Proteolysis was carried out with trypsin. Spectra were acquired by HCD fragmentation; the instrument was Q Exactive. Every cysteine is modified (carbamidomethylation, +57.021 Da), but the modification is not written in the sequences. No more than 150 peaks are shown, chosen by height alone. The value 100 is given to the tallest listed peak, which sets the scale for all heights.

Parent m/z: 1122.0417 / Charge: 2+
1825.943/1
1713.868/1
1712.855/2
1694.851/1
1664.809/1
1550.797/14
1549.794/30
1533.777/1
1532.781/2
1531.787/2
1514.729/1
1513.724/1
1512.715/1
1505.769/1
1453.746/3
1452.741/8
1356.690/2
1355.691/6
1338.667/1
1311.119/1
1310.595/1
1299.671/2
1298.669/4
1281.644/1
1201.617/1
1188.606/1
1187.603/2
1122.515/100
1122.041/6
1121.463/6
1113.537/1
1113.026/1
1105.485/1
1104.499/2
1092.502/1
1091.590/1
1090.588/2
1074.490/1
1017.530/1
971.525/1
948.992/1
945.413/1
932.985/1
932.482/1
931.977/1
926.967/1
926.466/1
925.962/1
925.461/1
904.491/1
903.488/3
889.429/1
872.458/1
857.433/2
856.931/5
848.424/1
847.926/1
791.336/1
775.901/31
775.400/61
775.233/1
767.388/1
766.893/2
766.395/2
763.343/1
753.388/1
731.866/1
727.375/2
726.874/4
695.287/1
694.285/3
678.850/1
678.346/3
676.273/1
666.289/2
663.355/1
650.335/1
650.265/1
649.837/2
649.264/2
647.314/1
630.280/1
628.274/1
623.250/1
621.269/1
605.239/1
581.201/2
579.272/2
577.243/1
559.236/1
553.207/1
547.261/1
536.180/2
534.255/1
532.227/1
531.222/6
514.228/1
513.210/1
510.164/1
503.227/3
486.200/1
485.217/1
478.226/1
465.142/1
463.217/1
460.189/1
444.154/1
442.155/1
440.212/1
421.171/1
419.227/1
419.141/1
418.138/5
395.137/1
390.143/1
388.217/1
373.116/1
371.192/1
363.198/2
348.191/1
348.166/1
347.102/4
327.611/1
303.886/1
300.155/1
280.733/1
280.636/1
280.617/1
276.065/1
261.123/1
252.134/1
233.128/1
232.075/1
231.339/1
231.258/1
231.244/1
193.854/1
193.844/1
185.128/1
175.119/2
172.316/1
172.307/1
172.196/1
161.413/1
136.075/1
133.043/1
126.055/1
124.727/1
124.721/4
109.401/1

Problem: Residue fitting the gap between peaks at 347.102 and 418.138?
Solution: The residue matching the gap of 71.036 is alanine (A), residue mass 71.037.

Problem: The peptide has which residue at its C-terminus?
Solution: Arginine, symbol R.

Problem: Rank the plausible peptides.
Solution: {"ACDALYPPGPPSNPKVTDTSR": "confident"}

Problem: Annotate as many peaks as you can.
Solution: 133.043 is C(cam) immonium, 136.075 is Y immonium, 175.119 is y1, 185.128 is int AL, 232.075 is b2, 233.128 is int YP-CO, 252.134 is int PPG, 261.123 is int YP, 276.065 is int CD, 300.155 is int DAL, 347.102 is b3, 348.191 is int ALY, 363.198 is y3, 390.143 is a4, 418.138 is b4, 419.141 is b4 M+1, 463.217 is int DALY, 478.226 is y4, 503.227 is a5, 513.210 is b5-H2O, 531.222 is b5, 532.227 is b5 M+1, 579.272 is y5, 649.837 is y12++, 650.335 is y12++ M+1, 666.289 is a6, 676.273 is b6-H2O, 678.346 is y6, 694.285 is b6, 695.287 is b6 M+1, 726.874 is y14++, 727.375 is y14++ M+1, 763.343 is a7, 766.395 is y15-H2O++, 766.893 is y15-H2O++ M+1, 767.388 is y15-H2O++ M+2, 775.400 is y15++, 775.901 is y15++ M+1, 791.336 is b7, 847.926 is y16-H2O++, 848.424 is y16-NH3++, 856.931 is y16++, 857.433 is y16++ M+1, 903.488 is y8, 904.491 is y8 M+1, 945.413 is b9, 948.992 is y18++, 1017.530 is y9, 1113.026 is parent-H2O++, 1113.537 is parent-H2O++ M+1, 1122.041 is parent++, 1201.617 is y11, 1281.644 is y12-NH3, 1298.669 is y12, 1299.671 is y12 M+1, 1338.667 is y13-NH3, 1355.691 is y13, 1356.690 is y13 M+1, 1452.741 is y14, 1453.746 is y14 M+1, 1531.787 is y15-H2O, 1532.781 is y15-H2O M+1, 1533.777 is y15-H2O M+2, 1549.794 is y15, 1550.797 is y15 M+1, 1664.809 is b16, 1694.851 is y16-H2O, 1712.855 is y16, 1713.868 is y16 M+1, 1825.943 is y17

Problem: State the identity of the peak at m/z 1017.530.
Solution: The peak at m/z 1017.530 comes from y9, that is, the last 9 residues (NPKVTDTSR), charge 1+.